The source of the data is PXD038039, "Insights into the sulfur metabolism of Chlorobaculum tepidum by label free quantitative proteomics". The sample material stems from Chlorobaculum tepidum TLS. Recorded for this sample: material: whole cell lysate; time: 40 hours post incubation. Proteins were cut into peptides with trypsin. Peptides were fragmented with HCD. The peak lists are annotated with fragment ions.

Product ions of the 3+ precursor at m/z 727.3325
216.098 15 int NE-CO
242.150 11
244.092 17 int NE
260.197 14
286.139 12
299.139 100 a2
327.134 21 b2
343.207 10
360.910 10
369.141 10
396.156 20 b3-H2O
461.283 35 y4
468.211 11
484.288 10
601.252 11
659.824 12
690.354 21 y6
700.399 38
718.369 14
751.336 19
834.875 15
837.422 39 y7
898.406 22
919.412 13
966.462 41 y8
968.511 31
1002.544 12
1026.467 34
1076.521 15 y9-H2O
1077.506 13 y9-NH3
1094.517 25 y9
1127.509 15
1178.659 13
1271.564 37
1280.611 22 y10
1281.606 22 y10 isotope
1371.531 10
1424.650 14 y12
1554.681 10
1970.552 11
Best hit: YYSVNEGSWQEFNDGTKR
Match confidence: good
Chemical formula: C96H134N26O33; Monoisotopic mass: 2178.9607 Da; Matched intensity: 51%; Bonds covered: 8 of 17; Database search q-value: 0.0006; Source protein: Fructose-1,6-bisphosphatase class 1 (fbp, Q8KFG8); Taxon: Chlorobaculum tepidum; Measured neutral mass: 2178.976 Da; Residues the ladder does not order: S3-E6, G7-S8, N13-D14, G15-R18